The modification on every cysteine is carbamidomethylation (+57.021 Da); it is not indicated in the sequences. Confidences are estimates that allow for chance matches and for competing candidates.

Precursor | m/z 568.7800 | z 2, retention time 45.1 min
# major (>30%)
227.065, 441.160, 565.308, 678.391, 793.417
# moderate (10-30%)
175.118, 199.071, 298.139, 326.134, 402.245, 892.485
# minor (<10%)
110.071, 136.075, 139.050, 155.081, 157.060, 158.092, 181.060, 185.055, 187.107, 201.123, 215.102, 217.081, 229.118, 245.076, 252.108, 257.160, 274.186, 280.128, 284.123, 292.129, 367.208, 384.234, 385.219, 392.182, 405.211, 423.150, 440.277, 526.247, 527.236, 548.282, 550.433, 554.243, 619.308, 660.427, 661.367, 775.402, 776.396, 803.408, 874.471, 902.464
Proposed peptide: (ac)-SDVDLYQVR, very high
Calculated mass: 1135.5510 Da
Precursor error: -4.8 ppm
Matched intensity: 86%
Backbone bonds with an ion: 7 of 8
Protein's organism: Homo sapiens
Order taken from the database: S1-D2
Marked peaks:
136.075 immonium Y
158.092 y1-17
175.118 y1
187.107 internal-DV-28
201.123 internal-DL-28
215.102 internal-DV
217.081 a2
227.065 b2-18
229.118 internal-DL
245.076 b2
257.160 y2-17
274.186 y2
292.129 internal-YQ
326.134 b3-18
384.234 y3-18
385.219 y3-17
392.182 internal-DLY
402.245 y3
405.211 internal-LYQ
441.160 b4-18
548.282 y4-17
554.243 b5-18
565.308 y4
661.367 y5-17
678.391 y5
775.402 y6-18
776.396 y6-17
793.417 y6
874.471 y7-18
892.485 y7

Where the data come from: The sample originates from Homo sapiens. The proteins underwent trypsin digestion. Frag. method: HCD.